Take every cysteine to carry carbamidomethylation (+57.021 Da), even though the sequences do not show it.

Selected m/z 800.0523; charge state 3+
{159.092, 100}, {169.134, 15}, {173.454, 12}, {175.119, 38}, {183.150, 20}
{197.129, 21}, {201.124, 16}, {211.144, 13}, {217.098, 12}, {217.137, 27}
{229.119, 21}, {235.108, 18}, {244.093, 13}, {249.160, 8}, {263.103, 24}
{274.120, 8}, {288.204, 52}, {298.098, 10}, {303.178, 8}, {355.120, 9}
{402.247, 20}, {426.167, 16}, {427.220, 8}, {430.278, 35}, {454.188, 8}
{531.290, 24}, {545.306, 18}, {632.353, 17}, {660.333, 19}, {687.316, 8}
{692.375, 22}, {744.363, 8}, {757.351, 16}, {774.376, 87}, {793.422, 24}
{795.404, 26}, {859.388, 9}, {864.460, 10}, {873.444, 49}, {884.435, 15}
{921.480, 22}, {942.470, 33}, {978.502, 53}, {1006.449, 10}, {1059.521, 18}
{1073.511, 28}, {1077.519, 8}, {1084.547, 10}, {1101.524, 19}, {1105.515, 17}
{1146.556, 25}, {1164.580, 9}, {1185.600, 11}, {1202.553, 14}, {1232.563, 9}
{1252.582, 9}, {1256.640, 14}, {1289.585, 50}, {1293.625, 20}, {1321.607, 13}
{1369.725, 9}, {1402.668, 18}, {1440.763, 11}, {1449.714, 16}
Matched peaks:
175.119 → y1
303.178 → y2
402.247 → y3
531.290 → y4
660.333 → y5
774.376 → y6
873.444 → y7
1059.521 → y8
1146.556 → y9
1293.625 → y10
1449.714 → y12
263.103 → b2
426.167 → b3
1006.449 → b8
1105.515 → b9
1252.582 → b10
757.351 → y6-NH3
1321.607 → b11-H2O
235.108 → a2
1077.519 → a9
244.093 → int. NE
274.120 → int. SW
298.098 → int. CH
355.120 → int. CHG
454.188 → int. CHGV
159.092 → imm(W)
Proposed sequence: FDYIICHGVFSWVNEEVQR (0.99)
Formula: C110H156N28O31S | Theoretical neutral mass: 2397.1212 Da | Error: +5.8 ppm | Bonds covered: 14 of 18 | Organism: Fusobacterium nucleatum | Precursor neutral mass: 2397.135 Da
Another precursor seems to contribute: LDSVGYHSLEMWGGATFDAALR [z=3] - b2 229.119, y2 288.204, y4 430.278, y5 545.306, y6 692.375, y7 793.422, y8 864.460, y9 921.480, y10 978.502, b10 1101.524, y11 1164.580, b11 1232.563

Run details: Species sampled: Fusobacterium nucleatum subsp. nucleatum ATCC 23726. Recorded for this sample: strain: ATCC 23726; material: cells; genome: NZ_CP028109.1. The digest was prepared with trypsin. Tandem mass spectra were obtained on Orbitrap Fusion by means of HCD fragmentation.